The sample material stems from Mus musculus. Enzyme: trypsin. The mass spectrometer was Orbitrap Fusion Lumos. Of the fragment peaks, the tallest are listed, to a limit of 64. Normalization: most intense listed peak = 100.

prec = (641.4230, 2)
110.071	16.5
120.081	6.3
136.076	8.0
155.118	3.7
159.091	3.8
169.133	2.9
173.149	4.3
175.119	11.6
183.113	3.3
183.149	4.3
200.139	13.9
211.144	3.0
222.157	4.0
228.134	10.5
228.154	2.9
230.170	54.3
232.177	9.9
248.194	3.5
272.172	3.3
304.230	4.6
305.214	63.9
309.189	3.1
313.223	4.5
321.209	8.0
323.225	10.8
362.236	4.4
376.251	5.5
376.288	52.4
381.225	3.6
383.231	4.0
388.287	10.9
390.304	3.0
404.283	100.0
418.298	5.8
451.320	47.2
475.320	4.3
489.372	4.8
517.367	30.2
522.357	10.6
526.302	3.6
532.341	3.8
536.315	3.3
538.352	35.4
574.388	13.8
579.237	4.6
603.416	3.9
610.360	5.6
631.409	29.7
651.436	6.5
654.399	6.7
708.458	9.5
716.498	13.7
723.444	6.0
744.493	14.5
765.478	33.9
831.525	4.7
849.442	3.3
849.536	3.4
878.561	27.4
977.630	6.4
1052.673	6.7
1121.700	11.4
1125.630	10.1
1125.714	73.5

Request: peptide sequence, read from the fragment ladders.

The precursor appears at m/z 641.4230 with charge 2+; its neutral mass is 1280.831 Da.

y series, C-terminal residue first, counted from water plus a proton (19.018):
y1 451.320: +432.302 = K(+304.21)
y2 538.352: +87.032 = S
y3 651.436: +113.084 = L/I
y4 708.458: +57.022 = G
y5 765.478: +57.020 = G
y6 878.561: +113.083 = L/I
Delta (MH+ - last y): 403.28 = V with the terminal +304.21

b ladder, starting at 1.007 for a proton, read from the N-terminus:
b1 404.283: +403.276 = V with the terminal +304.21
b2 517.367: +113.084 = L/I
b3 574.388: +57.021 = G
b4 631.409: +57.021 = G
b5 744.493: +113.084 = L/I
b6 831.525: +87.032 = S
From the last b ion up to MH+ less water: 432.30 = K(+304.21)

The peptide matched here is [TMTpro]-VIGGISK[TMTpro]; its mass is calculated as 1280.831 Da. Caveat: nothing in these steps tells L from I.

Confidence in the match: almost certain
Peak annotations:
internal IGG 228.134
whole tag 305.214
a1+ 376.288
b1+ 404.283
y1+ 451.320
a2+ 489.372
b2+ 517.367
y2+ 538.352
b3+ 574.388
a4+ 603.416
b4+ 631.409
y3+ 651.436
y4+ 708.458
a5+ 716.498
b5+ 744.493
y5+ 765.478
b6+ 831.525
y6+ 878.561